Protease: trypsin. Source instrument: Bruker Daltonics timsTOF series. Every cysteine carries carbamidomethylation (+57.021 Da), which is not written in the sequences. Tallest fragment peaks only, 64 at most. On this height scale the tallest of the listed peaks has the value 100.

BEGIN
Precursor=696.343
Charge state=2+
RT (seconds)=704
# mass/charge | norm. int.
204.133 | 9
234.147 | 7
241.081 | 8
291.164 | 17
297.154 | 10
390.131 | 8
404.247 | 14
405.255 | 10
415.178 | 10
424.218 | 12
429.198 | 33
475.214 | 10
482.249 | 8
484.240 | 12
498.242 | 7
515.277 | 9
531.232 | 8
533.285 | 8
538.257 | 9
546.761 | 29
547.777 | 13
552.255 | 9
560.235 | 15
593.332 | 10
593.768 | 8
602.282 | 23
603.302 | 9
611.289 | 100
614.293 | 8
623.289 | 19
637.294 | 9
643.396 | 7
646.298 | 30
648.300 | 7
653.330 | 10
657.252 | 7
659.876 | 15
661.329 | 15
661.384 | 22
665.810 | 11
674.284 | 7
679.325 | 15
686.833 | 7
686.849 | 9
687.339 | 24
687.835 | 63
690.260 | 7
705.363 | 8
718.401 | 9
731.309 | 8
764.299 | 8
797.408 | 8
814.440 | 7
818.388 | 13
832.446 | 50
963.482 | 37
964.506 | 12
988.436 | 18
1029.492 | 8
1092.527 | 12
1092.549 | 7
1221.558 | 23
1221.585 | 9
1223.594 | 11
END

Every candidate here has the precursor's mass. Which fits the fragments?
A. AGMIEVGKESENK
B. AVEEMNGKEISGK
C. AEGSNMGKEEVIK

Option B. Looking at matched b and y ions, we get 1 for A, 19 for B and 1 for C.

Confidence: 0.99
Peaks accounted for: 204.13 [y2], 291.16 [y3], 390.13 [EEM internal], 404.25 [y4], 429.20 [b4], 482.25 [y9^2], 515.28 [y5-18], 533.29 [y5], 538.26 [y10-17^2], 546.76 [y10^2], 560.24 [b5], 602.28 [y11-18^2], 611.29 [y11^2], 614.29 [b12-18^2], 623.29 [b12^2], 657.25 [b6-17], 661.38 [y6], 674.28 [b6], 687.34 [precursor-18^2], 687.84 [precursor-17^2], 718.40 [y7], 731.31 [b7], 814.44 [y8-18], 832.45 [y8], 963.48 [y9], 988.44 [b9], 1092.53 [y10], 1221.59 [y11]